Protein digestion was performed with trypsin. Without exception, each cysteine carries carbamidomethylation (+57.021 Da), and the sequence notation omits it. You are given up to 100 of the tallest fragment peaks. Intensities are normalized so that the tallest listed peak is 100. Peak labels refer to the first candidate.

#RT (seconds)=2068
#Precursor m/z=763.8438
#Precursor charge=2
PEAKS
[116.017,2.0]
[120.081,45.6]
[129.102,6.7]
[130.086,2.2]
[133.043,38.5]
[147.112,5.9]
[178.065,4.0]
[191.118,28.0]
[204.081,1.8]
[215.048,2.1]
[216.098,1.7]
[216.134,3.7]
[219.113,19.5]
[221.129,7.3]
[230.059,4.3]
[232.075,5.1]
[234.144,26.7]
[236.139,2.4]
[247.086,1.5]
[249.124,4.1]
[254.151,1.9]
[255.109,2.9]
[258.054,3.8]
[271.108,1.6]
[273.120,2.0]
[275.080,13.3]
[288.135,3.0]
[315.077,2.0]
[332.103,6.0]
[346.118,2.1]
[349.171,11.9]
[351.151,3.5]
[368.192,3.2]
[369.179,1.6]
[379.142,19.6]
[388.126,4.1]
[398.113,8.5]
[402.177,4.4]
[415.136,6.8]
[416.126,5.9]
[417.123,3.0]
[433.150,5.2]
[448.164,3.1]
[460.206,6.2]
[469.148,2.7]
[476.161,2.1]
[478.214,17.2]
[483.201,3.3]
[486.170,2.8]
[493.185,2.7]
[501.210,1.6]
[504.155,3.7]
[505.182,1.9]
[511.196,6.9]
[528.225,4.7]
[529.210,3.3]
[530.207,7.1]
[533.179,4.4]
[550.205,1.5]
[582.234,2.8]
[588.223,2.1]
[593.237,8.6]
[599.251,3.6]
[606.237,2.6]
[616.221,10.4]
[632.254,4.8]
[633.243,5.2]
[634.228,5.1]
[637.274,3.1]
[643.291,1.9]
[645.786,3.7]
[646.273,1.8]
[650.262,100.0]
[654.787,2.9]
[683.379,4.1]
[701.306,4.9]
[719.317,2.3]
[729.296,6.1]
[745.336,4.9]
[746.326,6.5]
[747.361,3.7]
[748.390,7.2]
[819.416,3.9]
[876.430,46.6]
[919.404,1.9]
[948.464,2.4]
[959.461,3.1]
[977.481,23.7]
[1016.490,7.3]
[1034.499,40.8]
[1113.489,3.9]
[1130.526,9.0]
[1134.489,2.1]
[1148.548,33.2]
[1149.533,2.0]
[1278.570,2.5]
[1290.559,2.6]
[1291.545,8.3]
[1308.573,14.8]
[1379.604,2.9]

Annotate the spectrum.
{"147.11": "y1 +K", "234.14": "y2 +S", "349.17": "y3 +D", "478.21": "y4 +E", "593.24": "y5 +D", "650.26": "y6 +G", "876.43": "y8 +II", "977.48": "y9 +T", "1034.50": "y10 +G", "1148.55": "y11 +N", "1308.57": "y12 +C", "654.79": "y12++", "1379.60": "y13 +A", "219.11": "b2 +FA", "379.14": "b3 +C", "493.19": "b4 +N", "550.21": "b5 +G", "129.10": "y1-H2O", "130.09": "y1-NH3", "216.13": "y2-H2O", "460.21": "y4-H2O", "632.25": "y6-H2O", "745.34": "y7-H2O", "959.46": "y9-H2O", "1016.49": "y10-H2O", "1130.53": "y11-H2O", "1290.56": "y12-H2O", "1291.55": "y12-NH3", "645.79": "y12-H2O++", "646.27": "y12-NH3++", "476.16": "b4-NH3", "533.18": "b5-NH3", "633.24": "b6-H2O", "634.23": "b6-NH3", "746.33": "b7-H2O", "191.12": "a2", "351.15": "a3", "204.08": "int(AC-CO)", "232.08": "int(AC)", "247.09": "int(CN-CO)", "255.11": "int(NGT-H2O)", "273.12": "int(NGT)", "275.08": "int(CN)", "332.10": "int(CNG)", "346.12": "int(ACN)", "417.12": "int(GDED)", "433.15": "int(CNGT)", "120.08": "imm F", "133.04": "imm C(cam)"}

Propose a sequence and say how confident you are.
FACNGTIIGDEDSK (confidence 99%)

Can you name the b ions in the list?
b2, b3, b4 and b5.

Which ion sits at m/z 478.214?
The signal at m/z 478.214 is annotated y4: the last 4 residues (EDSK), charge 1+.